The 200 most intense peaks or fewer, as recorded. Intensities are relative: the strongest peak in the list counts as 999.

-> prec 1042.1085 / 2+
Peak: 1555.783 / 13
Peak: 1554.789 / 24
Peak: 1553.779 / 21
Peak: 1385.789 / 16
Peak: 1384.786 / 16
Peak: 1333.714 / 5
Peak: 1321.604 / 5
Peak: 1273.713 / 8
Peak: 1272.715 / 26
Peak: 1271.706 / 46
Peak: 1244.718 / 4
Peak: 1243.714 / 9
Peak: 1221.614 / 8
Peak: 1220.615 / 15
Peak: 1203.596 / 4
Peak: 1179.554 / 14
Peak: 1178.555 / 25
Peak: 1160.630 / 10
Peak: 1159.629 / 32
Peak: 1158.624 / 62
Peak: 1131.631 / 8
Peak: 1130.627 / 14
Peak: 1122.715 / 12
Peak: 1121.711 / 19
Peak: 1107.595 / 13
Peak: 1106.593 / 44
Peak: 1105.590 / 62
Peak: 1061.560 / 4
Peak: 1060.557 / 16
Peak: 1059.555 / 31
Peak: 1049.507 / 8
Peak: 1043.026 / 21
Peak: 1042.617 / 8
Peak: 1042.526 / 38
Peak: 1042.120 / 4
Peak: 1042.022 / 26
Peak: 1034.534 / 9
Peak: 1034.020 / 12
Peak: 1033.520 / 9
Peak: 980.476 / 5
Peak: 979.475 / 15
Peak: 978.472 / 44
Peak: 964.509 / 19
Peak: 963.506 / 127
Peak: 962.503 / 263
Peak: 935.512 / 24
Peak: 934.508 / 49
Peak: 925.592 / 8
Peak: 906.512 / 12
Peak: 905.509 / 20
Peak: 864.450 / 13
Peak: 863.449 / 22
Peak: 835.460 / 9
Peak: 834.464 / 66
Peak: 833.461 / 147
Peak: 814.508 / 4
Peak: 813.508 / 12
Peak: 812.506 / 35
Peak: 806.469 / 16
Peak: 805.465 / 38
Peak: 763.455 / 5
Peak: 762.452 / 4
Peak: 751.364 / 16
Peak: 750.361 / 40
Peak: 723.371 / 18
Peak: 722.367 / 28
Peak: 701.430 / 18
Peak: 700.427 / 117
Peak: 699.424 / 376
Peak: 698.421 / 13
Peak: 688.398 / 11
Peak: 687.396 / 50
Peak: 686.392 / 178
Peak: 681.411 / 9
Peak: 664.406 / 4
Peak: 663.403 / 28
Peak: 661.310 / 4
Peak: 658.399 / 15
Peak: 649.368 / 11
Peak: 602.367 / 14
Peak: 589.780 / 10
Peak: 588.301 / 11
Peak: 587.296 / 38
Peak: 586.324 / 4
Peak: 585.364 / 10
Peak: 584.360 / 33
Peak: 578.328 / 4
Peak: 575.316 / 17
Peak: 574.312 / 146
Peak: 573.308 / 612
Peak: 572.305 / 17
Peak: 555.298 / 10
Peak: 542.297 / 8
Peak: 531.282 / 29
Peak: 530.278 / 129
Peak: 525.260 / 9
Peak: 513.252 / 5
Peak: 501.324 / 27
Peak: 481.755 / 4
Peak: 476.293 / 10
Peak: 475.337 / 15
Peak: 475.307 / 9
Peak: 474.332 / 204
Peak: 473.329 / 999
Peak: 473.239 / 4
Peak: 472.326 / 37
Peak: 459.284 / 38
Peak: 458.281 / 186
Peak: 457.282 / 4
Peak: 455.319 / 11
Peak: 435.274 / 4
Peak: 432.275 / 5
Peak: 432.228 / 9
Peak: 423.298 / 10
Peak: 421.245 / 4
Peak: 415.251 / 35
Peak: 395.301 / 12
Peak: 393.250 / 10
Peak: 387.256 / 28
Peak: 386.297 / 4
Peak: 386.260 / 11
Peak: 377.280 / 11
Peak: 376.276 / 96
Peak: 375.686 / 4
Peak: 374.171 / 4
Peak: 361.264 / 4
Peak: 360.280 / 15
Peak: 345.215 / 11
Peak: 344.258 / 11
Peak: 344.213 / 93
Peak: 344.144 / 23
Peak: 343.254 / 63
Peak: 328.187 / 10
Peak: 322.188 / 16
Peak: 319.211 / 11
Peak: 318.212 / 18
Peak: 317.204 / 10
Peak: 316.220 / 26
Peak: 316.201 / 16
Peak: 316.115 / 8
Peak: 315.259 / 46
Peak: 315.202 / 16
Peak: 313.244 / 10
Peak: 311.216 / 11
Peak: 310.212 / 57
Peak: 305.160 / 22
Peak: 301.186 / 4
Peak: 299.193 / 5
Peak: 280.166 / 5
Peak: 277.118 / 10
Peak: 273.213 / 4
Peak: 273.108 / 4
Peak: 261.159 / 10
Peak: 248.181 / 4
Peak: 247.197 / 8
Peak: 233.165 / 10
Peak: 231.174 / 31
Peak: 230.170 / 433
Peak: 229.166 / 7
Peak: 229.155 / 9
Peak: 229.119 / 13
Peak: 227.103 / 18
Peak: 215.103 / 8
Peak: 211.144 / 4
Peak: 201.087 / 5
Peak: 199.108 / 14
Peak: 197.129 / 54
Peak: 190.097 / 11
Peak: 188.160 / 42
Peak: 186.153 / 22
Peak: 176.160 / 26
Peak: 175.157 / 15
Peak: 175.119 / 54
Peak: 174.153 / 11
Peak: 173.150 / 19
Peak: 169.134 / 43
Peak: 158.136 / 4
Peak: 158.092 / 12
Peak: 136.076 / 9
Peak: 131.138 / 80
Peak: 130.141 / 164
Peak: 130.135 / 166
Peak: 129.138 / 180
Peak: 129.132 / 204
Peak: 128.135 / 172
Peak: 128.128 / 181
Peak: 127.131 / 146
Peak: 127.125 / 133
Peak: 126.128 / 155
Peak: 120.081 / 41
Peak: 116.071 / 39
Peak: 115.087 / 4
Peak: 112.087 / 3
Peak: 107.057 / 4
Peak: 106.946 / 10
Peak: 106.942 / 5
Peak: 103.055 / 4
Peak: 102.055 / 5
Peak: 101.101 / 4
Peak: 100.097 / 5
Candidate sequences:
- (tmt)-LDDIFEPVLIPEPK(tmt) (0.99)
PTMs: a TMT 6/10/11-plex tag on the N-terminus and a TMT 6/10/11-plex tag on K14 | Molecular formula: C93[13C]8H161N17[15N]2O27 | Mass error: +0.3 ppm | Intensity explained: 79% | Backbone bonds with an ion: 13 of 13 | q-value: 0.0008 | Protein's organism: Mus musculus | Measured neutral mass: 2082.202 Da
Assignments: [(102.055, "imm. E"), (120.081, "imm. F"), (126.128, "reporter"), (127.125, "reporter"), (127.131, "reporter"), (128.128, "reporter"), (128.135, "reporter"), (129.132, "reporter"), (129.138, "reporter"), (130.135, "reporter"), (130.141, "reporter"), (131.138, "reporter"), (169.134, "internal PV-CO"), (197.129, "internal PV"), (199.108, "internal EP-CO"), (211.144, "internal IP"), (227.103, "internal EP"), (229.119, "internal DI"), (230.170, "cleaved tag"), (231.174, "cleaved tag 13C"), (233.165, "internal IF-CO"), (261.159, "internal IF"), (277.118, "internal FE"), (310.212, "internal PVL"), (311.216, "internal PVL 13C"), (315.259, "a1"), (343.254, "b1"), (344.144, "internal DDI"), (344.258, "b1 13C"), (374.171, "internal FEP"), (376.276, "y1"), (377.280, "y1 13C"), (423.298, "internal PVLI"), (455.319, "y2-H2O"), (458.281, "b2"), (459.284, "b2 13C"), (473.239, "internal FEPV"), (473.329, "y2"), (474.332, "y2 13C"), (475.337, "y2 13C2"), (555.298, "b3-H2O"), (573.308, "b3"), (574.312, "b3 13C"), (575.316, "b3 13C2"), (584.360, "y3-H2O"), (585.364, "y3-H2O 13C"), (602.367, "y3"), (658.399, "a4"), (681.411, "y4-H2O"), (686.392, "b4"), (687.396, "b4 13C"), (688.398, "b4 13C2"), (699.424, "y4"), (700.427, "y4 13C"), (701.430, "y4 13C2"), (805.465, "a5"), (806.469, "a5 13C"), (812.506, "y5"), (813.508, "y5 13C"), (814.508, "y5 13C2"), (833.461, "b5"), (834.464, "b5 13C"), (835.460, "b5 13C2"), (925.592, "y6"), (934.508, "a6"), (935.512, "a6 13C"), (962.503, "b6"), (963.506, "b6 13C"), (964.509, "b6 13C2"), (1059.555, "b7"), (1060.557, "b7 13C"), (1061.560, "b7 13C2"), (1121.711, "y8"), (1122.715, "y8 13C"), (1130.627, "a8"), (1131.631, "a8 13C"), (1158.624, "b8"), (1159.629, "b8 13C"), (1160.630, "b8 13C2"), (1243.714, "a9"), (1244.718, "a9 13C"), (1271.706, "b9"), (1272.715, "b9 13C"), (1273.713, "b9 13C2"), (1384.786, "b10"), (1385.789, "b10 13C")]

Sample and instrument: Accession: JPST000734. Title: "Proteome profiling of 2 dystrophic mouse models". Organism of origin: Mus musculus. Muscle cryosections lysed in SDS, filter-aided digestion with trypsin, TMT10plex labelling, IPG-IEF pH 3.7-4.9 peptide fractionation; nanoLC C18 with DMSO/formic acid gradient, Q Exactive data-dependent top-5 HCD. The sample: strain: C57BL/6 background; material: tibialis anterior muscle; health: mixed: healthy and Duchenne muscular dystrophy models; multiplexed genotypes: wild type, mdx, mdx52 (3 mice each); fraction: IEF fraction 13. The proteins had been digested by trypsin. MS/MS on Q Exactive, fragmentation by HCD.